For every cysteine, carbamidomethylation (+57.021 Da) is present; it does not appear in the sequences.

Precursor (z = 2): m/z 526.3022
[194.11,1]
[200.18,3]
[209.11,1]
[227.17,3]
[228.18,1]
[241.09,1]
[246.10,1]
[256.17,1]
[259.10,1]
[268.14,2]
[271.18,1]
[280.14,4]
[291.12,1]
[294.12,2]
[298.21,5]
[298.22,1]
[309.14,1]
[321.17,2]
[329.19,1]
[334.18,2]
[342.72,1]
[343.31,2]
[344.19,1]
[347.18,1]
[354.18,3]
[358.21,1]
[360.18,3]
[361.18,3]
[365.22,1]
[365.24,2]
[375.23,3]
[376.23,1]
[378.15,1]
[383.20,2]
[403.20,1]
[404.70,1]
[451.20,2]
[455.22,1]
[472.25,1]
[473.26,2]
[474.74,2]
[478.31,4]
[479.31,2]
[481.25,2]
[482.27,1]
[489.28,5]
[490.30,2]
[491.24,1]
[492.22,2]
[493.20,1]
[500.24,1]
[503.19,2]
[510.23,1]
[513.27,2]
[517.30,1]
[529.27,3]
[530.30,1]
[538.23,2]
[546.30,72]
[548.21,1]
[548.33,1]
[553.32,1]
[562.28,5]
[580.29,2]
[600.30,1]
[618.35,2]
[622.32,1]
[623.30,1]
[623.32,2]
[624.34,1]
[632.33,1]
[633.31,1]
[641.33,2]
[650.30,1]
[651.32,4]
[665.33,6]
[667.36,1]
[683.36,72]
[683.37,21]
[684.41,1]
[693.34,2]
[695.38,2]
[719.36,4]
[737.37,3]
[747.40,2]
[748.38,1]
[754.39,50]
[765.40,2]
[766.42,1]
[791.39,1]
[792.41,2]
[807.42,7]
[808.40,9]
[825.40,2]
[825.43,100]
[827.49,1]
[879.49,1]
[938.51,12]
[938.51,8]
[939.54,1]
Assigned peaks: y3 375.23, y5 546.30, y6 683.36, y7 754.39, y8 825.43, y9 938.51, b2 227.17, b3 298.21, y4-NH3 472.25, y5-NH3 529.27, y7-NH3 737.37, y8-H2O 807.42, y8-NH3 808.40, y8-NH3²⁺ 404.70, precursor-H2O²⁺ 517.30, int(GNS-H2O) 241.09, int(IAA) 256.17, int(GNS) 259.10, int(AAH) 280.14
Suggested sequence: IIAAHGNSLR (confidence 99%)
Formula: C45H78N16O13
Precursor error: -3.4 ppm
Matched intensity: 66%
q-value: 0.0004
From protein: 2,3-bisphosphoglycerate-dependent phosphoglycerate mutase (gpmA, P62709)
Protein positions: 180-189
Specificity: one end was not made by the enzyme

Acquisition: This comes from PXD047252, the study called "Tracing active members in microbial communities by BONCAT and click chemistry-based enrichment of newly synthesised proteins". The study covers Saccharomyces cerevisiae and Escherichia coli str. K-12 substr. W3110. The sample: extract: newly synthesised protein eluate (amino acid-blocked streptavidin beads). Digestion enzyme: trypsin. Spectrometer: Bruker Daltonics timsTOF series.